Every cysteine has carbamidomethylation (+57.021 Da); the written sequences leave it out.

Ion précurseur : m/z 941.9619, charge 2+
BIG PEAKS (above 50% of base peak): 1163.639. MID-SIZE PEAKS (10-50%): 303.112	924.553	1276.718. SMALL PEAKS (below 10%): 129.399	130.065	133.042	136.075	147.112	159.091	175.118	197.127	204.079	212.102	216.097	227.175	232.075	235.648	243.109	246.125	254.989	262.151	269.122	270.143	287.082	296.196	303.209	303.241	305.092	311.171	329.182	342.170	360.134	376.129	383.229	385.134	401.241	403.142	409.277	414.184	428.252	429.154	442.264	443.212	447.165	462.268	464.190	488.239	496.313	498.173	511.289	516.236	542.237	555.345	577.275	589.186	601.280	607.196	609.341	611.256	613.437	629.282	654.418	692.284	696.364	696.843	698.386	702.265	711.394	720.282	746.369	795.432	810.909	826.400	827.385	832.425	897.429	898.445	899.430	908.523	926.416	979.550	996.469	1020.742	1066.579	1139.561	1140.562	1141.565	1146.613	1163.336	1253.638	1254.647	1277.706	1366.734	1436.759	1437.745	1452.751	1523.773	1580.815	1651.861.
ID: CAAGSCIPSAIVSFTVSR
Assignment confidence: 99%
Modified residues: only the fixed ones
Calculated monoisotopic mass: 1881.9077 Da
Mass error: +0.8 ppm
Bonds covered: 15 of 17
Taxon: Homo sapiens
Measured neutral mass: 1881.909 Da
Stretches of unproven order: C1-A2, T15-V16
Peak identities:
* 175.118 = y1
* 262.151 = y2
* 462.268 = y4
* 609.341 = y5
* 696.364 = y6
* 795.432 = y7
* 908.523 = y8
* 979.550 = y9
* 1066.579 = y10
* 1163.639 = y11
* 1276.718 = y12
* 1436.759 = y13
* 1523.773 = y14
* 1580.815 = y15
* 1651.861 = y16
* 232.075 = b2
* 303.112 = b3
* 360.134 = b4
* 447.165 = b5
* 607.196 = b6
* 720.282 = b7
* 1146.613 = y11-NH3
* 429.154 = b5-H2O
* 589.186 = b6-H2O
* 702.265 = b7-H2O
* 133.042 = a1
* 204.079 = a2
* 692.284 = a7
* 216.097 = int AGS
* 287.082 = int GSC-H2O
* 305.092 = int GSC
* 376.129 = int AGSC

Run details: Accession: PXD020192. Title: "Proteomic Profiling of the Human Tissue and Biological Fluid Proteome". Sample source (organism): Homo sapiens. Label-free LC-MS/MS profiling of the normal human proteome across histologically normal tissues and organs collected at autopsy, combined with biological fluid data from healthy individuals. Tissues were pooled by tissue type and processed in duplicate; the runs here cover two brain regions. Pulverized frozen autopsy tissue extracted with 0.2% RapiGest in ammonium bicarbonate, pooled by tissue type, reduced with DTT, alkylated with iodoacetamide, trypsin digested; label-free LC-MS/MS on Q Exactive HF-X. Sample details: material: medulla oblongata; clinical group: normal. Protein digestion was performed with trypsin. Peptides were fragmented with HCD.